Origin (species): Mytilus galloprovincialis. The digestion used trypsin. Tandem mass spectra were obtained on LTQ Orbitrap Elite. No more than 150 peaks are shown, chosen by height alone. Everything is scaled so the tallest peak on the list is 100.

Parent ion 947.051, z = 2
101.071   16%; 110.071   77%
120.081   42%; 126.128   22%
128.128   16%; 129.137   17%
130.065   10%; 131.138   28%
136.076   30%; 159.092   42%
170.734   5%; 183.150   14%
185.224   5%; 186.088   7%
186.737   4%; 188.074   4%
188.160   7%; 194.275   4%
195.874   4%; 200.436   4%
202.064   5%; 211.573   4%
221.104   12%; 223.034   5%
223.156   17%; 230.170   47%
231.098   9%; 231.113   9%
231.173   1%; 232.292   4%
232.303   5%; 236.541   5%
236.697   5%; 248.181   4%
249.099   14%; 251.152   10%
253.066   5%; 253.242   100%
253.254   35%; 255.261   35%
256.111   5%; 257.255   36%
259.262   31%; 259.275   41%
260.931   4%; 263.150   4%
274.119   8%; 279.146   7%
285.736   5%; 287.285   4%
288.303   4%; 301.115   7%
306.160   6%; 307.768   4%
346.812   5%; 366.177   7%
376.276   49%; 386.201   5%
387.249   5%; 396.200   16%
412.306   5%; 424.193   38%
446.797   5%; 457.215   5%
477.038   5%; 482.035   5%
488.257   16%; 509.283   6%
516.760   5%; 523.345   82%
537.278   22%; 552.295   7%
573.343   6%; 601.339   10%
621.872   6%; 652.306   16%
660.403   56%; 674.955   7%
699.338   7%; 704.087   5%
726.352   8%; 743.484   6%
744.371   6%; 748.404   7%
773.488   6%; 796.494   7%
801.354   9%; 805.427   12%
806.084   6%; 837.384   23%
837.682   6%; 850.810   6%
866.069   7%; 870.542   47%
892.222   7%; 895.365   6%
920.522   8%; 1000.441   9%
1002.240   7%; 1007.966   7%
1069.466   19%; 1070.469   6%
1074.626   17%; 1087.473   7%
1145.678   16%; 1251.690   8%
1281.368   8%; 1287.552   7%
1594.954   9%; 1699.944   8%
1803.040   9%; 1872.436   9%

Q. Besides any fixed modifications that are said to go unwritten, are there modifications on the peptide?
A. Yes. Modification entry: a TMT 6/10/11-plex tag on the N-terminus and a TMT 6/10/11-plex tag on K12.

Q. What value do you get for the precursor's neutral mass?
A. (m/z − 1.00728) × 2 = 1892.087 Da.

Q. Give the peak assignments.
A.
376.276,y1
523.345,y2
1145.678,y8
573.343,y8(2+)
488.257,b2
601.339,b3
748.404,b4
805.427,b5
101.071,immonium Q
120.081,immonium F
230.170,whole tag
126.128,reporter
128.128,reporter
129.137,reporter
131.138,reporter
231.173,whole tag+i

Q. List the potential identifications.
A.
1. [+229.1629]-EEIFGPVQQIFK[+229.1629]	0.95

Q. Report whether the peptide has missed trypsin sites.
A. Zero.